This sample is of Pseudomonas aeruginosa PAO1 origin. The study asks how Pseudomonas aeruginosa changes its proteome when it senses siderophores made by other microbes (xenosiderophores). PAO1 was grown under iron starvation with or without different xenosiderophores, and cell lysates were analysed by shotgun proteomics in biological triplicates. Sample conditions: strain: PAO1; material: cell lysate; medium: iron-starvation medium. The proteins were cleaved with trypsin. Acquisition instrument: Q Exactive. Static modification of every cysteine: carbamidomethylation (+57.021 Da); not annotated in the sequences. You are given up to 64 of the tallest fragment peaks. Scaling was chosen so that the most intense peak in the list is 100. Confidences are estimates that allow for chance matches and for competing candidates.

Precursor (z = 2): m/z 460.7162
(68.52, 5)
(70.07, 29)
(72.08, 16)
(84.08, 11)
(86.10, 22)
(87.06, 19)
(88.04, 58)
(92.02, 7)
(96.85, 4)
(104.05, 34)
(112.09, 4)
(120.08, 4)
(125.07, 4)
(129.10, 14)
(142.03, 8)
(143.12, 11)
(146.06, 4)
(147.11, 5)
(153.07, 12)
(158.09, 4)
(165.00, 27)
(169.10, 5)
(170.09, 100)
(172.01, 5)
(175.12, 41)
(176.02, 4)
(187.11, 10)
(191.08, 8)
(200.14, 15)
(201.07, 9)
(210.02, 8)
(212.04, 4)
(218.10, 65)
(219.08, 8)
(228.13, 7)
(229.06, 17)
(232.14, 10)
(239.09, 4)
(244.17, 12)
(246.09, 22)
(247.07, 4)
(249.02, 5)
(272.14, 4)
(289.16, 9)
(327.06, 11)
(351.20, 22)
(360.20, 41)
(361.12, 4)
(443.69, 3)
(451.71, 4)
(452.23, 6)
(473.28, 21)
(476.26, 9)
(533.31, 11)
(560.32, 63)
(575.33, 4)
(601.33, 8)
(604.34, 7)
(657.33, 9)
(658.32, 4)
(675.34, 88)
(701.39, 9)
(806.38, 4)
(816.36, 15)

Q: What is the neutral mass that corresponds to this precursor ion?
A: (m/z − 1.00728) × 2 = 919.418 Da.

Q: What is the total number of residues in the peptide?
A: 8 residues.

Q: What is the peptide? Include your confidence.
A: NMDSLANR [99%]

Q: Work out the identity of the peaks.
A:
175.12,y1
289.16,y2
360.20,y3
473.28,y4
560.32,y5
675.34,y6
806.38,y7
246.09,b2
361.12,b3
158.09,y1-NH3
272.14,y2-NH3
657.33,y6-H2O
658.32,y6-NH3
229.06,b2-NH3
87.06,a1
218.10,a2
451.71,precursor-H2O++
219.08,internal MD-CO
247.07,internal MD
86.10,imm L/I
88.04,imm D
104.05,imm M
112.09,imm R-NH3